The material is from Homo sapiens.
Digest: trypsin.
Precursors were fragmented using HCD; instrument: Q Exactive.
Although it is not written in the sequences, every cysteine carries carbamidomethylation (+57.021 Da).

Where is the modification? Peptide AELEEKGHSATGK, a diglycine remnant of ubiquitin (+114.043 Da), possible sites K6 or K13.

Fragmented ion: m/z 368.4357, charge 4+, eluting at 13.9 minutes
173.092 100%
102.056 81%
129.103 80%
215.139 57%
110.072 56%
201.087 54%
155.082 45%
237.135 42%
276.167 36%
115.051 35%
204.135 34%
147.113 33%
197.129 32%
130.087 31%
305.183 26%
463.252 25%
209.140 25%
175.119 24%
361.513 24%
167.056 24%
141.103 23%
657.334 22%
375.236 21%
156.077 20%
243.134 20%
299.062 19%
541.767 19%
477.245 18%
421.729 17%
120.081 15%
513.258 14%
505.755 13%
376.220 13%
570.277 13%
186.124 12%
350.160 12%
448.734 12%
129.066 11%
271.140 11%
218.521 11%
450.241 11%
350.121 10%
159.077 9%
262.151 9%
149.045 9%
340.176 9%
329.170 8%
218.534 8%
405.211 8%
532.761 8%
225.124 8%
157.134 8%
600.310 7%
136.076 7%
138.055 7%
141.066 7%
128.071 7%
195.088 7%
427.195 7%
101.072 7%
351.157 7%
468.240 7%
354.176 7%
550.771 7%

A fit to y1 at 147.113, y2 at 204.135 and y3 at 305.183 is obtained with K6 and not with K13. The site of modification is K6; the peptide is AELEEK(+114.04)GHSATGK.

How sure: very strong, 99%
Peak labels: imm E at 102.056, imm H at 110.072, y1-H2O at 129.103, y1-NH3 at 130.087, y1 at 147.113, a2 at 173.092, y2-H2O at 186.124, b2 at 201.087, y2 at 204.135, y3 at 305.183, y7++ at 329.170, y4 at 376.220, y8++ at 450.241, y5 at 463.252, y9-H2O++ at 505.755, y10-H2O++ at 570.277, y6 at 600.310, y7 at 657.334